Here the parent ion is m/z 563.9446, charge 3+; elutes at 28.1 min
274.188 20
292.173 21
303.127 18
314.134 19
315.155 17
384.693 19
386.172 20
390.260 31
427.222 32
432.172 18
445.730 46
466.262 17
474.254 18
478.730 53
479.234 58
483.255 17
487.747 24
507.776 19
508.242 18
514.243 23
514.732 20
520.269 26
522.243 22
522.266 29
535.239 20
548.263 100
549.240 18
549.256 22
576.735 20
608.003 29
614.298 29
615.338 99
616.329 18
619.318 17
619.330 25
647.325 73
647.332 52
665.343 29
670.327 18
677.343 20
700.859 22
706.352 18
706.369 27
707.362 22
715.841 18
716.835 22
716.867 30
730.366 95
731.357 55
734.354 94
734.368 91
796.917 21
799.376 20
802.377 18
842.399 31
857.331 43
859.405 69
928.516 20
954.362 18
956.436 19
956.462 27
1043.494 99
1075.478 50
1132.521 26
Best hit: RNNYVSPEDGFHVR
Match probability: 99%
Close rivals: none found
Monoisotopic mass: 1688.8019 Da
Mass error: +5.9 ppm
Backbone bonds with an ion: 8 of 13
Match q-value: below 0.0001
Taxon: Chryseobacterium nematophagum
Peak annotations: 548.263 b4, 615.338 y5, 1043.494 y9, 730.366 y6, 734.354 b6, 647.325 b5, 859.405 y7, 479.234 y8++ M+1, 478.730 y8++, 1075.478 b9, 706.369 a6, 956.462 y8, 1132.521 b10, 619.330 a5, 522.243 y9++, 274.188 y2, 314.134 internal SPE

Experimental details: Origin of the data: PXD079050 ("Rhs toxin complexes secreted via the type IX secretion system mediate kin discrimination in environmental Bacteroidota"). The sample under study is from Chryseobacterium nematophagum. Sample conditions: material: culture supernatant (secreted proteins); genotype: wild type; time: overnight culture; extract: TCA precipitation. The proteins were cleaved with trypsin. Spectra were acquired on timsTOF HT.